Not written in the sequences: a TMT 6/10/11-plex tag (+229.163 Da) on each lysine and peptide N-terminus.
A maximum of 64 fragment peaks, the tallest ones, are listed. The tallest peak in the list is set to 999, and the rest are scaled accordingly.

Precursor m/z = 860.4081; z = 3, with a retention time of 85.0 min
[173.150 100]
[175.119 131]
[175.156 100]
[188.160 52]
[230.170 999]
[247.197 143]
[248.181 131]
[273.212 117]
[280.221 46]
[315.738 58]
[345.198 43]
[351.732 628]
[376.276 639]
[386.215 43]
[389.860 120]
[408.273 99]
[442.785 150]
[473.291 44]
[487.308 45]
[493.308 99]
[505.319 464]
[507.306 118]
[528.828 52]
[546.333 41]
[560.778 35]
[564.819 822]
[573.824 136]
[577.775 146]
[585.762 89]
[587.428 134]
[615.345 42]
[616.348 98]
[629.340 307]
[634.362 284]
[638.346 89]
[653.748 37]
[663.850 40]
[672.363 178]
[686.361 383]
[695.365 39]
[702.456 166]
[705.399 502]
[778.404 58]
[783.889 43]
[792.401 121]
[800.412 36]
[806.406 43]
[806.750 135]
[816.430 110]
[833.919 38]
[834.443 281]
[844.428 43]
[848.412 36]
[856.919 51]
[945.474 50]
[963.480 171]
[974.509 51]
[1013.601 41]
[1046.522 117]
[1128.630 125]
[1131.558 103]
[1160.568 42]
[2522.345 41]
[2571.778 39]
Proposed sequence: KDLS(+79.97)EDENM(+15.99)EEAEEK
Est. probability: 99%
Theoretical neutral mass: 2578.1966 Da | Mass error: +2.3 ppm | Cleavages seen: 9 of 14 | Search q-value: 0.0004 | Measured neutral mass: 2578.202 Da | Stretches of unproven order: S4-M9
Marked peaks: 376.276 y1, 505.319 y2, 634.362 y3, 705.399 y4, 834.443 y5, 963.480 y6, 587.428 b1, 702.456 b2, 351.732 b2(2+), 408.273 b3(2+), 487.308 y2-18, 616.348 y3-18, 816.430 y5-18, 945.474 y6-18, 1046.522 y7-64, 1160.568 y8-64, 442.785 b4-98(2+), 1013.601 b5-98, 507.306 b5-98(2+), 1128.630 b6-98, 564.819 b6-98(2+), 629.340 b7-98(2+), 686.361 b8-98(2+), 230.170 intact tag

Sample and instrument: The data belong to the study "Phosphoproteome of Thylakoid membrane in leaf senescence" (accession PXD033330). Source organism: Arabidopsis thaliana. Sample details: material: leaf thylakoid membrane; extract: phosphopeptides (Fe3+-NTA IMAC enrichment); fraction: 03. Cleaved with trypsin. Instrument = Q Exactive.